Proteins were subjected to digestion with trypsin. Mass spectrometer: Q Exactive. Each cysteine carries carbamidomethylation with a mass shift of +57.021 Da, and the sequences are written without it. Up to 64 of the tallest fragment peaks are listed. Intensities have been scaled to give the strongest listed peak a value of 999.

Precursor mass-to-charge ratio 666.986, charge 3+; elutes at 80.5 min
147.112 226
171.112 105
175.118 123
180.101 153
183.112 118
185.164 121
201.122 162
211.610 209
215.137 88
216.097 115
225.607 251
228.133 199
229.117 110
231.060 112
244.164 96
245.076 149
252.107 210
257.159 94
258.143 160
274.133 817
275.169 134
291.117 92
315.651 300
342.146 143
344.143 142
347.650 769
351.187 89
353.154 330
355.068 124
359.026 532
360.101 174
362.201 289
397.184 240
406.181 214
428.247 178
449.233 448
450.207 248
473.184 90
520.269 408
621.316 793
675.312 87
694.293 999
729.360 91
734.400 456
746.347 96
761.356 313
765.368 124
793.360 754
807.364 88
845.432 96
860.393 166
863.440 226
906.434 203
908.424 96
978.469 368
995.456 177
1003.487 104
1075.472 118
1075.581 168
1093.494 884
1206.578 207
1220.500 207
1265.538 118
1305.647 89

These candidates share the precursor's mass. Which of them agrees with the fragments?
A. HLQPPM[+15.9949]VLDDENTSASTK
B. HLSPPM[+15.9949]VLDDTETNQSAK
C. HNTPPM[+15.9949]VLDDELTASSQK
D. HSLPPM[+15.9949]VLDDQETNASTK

C - HNTPPM[+15.9949]VLDDELTASSQK.

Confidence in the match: secure
Explained peaks:
* 147.112 = y1
* 275.169 = y2
* 362.201 = y3
* 449.233 = y4
* 520.269 = y5
* 621.316 = y6
* 734.400 = y7
* 863.440 = y8
* 978.469 = y9
* 1093.494 = y10
* 1206.578 = y11
* 1305.647 = y12
* 252.107 = b2
* 353.154 = b3
* 450.207 = b4
* 225.607 = b4(2+)
* 274.133 = b5(2+)
* 694.293 = b6
* 347.650 = b6(2+)
* 793.360 = b7
* 397.184 = b7(2+)
* 1265.538 = b11
* 257.159 = y2-H2O
* 258.143 = y2-NH3
* 845.432 = y8-H2O
* 729.360 = b7-CH4SO
* 765.368 = a7
* 201.122 = internal LD-CO
* 215.137 = internal LT
* 216.097 = internal NT
* 229.117 = internal LD
* 231.060 = internal DD
* 245.076 = internal DE
* 342.146 = internal PPM[+15.9949]
* 344.143 = internal LDD
* 360.101 = internal DDE
* 473.184 = internal LDDE